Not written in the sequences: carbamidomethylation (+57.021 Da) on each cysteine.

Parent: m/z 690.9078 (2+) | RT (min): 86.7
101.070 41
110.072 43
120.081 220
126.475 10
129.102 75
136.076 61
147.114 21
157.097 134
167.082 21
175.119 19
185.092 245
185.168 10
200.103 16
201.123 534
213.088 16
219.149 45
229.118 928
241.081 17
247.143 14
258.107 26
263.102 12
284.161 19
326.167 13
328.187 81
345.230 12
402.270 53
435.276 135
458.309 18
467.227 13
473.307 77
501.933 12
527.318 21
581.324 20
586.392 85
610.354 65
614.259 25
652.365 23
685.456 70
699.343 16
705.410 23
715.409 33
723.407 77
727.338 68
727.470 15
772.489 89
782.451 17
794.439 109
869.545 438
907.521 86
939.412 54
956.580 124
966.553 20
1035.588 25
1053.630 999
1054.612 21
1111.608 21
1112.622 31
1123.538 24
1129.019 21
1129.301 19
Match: DLVPSPSVLAAALK
Estimated probability: 99%
Not ruled out: none found
Mods: none
Formula: C63H109N15O19
Theoretical neutral mass: 1379.8024 Da
Mass error: -1.0 ppm
Intensity explained: 74%
Cleavages seen: 10 of 13
Protein match: Cytochrome c oxidase subunit 6, mitochondrial (SMACR_06640, A0A8S8ZNE6)
Location: 79-92
Neutral mass: 1379.801 Da
Residues whose order the peaks leave open: D1-L2, A11-L13
Fragment assignments: 129.102 is y1-18, 147.114 is y1, 157.097 is int. PS-28, 167.082 is int. PS-18, 185.092 is int. PS, 201.123 is a2, 229.118 is b2, 284.161 is int. VPS, 328.187 is b3, 402.270 is y4, 435.276 is y9^2, 473.307 is y5, 527.318 is y11^2, 586.392 is y6, 685.456 is y7, 772.489 is y8, 869.545 is y9, 956.580 is y10, 1053.630 is y11

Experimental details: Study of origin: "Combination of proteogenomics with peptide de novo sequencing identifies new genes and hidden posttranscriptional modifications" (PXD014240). The biological material was derived from Sordaria macrospora. Recorded for this sample: strain: R19027 (wild type); genotype: wild type; genome: PRJNA391581; material: mycelium; time: 7 days; medium: BMM liquid medium; method: trypsin digestion, pH 8. Peptides were produced with trypsin as the protease.